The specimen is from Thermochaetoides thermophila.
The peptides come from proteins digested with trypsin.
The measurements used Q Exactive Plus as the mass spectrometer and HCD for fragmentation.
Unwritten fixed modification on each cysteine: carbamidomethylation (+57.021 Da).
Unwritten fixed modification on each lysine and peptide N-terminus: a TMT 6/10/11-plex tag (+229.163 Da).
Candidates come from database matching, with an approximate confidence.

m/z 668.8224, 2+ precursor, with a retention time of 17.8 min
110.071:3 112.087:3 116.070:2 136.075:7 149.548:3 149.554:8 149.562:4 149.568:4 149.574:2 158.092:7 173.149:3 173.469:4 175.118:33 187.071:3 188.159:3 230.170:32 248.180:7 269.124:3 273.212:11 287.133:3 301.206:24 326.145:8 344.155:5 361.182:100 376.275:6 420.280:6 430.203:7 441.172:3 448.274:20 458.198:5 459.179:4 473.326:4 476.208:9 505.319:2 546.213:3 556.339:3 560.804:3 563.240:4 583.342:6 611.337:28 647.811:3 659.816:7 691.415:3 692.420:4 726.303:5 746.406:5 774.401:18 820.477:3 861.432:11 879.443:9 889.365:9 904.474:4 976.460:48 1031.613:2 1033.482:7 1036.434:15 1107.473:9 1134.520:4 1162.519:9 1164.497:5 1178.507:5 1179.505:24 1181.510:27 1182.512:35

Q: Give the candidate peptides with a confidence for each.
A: AFYYSN(deam)GER
Certainty: confident

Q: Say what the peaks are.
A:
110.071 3 unassigned
112.087 3 imm. R-NH3
116.070 2 unassigned
136.075 7 imm. Y
149.548 3 unassigned
149.554 8 unassigned
149.562 4 unassigned
149.568 4 unassigned
149.574 2 unassigned
158.092 7 y1-NH3
173.149 3 unassigned
173.469 4 unassigned
175.118 33 y1
187.071 3 int. GE
188.159 3 unassigned
230.170 32 cleaved tag
248.180 7 unassigned
269.124 3 unassigned
273.212 11 a1
287.133 3 y2-NH3
301.206 24 b1
326.145 8 unassigned
344.155 5 y3-NH3
361.182 100 y3
376.275 6 unassigned
420.280 6 a2
430.203 7 unassigned
441.172 3 unassigned
448.274 20 b2
458.198 5 y4-H2O
459.179 4 y4-NH3
473.326 4 unassigned
476.208 9 y4
505.319 2 unassigned
546.213 3 y5-NH3
556.339 3 unassigned
560.804 3 unassigned
563.240 4 y5
583.342 6 a3
611.337 28 b3
647.811 3 unassigned
659.816 7 parent-H2O 2+
691.415 3 unassigned
692.420 4 unassigned
726.303 5 y6
746.406 5 a4
774.401 18 b4
820.477 3 unassigned
861.432 11 b5
879.443 9 unassigned
889.365 9 y7
904.474 4 unassigned
976.460 48 b6
1031.613 2 unassigned
1033.482 7 b7
1036.434 15 y8
1107.473 9 unassigned
1134.520 4 a8
1162.519 9 b8
1164.497 5 unassigned
1178.507 5 unassigned
1179.505 24 unassigned
1181.510 27 unassigned
1182.512 35 unassigned